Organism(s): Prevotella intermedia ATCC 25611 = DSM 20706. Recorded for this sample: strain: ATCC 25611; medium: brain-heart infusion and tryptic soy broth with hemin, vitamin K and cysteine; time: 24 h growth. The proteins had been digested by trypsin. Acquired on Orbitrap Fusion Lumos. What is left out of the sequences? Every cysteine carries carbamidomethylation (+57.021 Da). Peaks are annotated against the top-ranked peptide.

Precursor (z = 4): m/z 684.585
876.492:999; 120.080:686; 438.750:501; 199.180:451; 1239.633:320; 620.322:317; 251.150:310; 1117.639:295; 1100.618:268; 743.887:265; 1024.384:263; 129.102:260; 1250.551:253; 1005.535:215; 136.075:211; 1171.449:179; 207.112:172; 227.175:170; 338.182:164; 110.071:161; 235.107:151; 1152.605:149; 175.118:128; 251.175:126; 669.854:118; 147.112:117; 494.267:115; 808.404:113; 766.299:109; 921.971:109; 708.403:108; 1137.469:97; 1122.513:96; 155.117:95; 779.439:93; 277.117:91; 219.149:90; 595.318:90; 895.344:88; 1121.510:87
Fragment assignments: 175.118 (y_1), 338.182 (y_2), 595.318 (y_4), 708.403 (y_5), 779.439 (y_6), 876.492 (y_7), 438.750 (y_7^2), 1005.535 (y_8), 1152.605 (y_9), 1239.633 (y_10), 620.322 (y_10^2), 669.854 (y_11^2), 227.175 (b_2), 1121.510 (b_9), 1250.551 (b_10), 494.267 (y_8-18^2), 199.180 (a_2), 207.112 (int. SF-28), 235.107 (int. SF), 277.117 (int. EF), 120.080 (Imm-F), 136.075 (Imm-Y), 1122.513 (b_9 iso1)
Match: ILYDRTDDEEFVSFEPALKEYR (0.99)
PTMs: none; Intensity explained: 66%; Bonds covered: 13 of 21; Protein match: DNA-directed RNA polymerase (rpoB, K4LMZ7); Observed mass: 2734.311 Da; Order not shown by the fragments: Y3-E9, K19-E20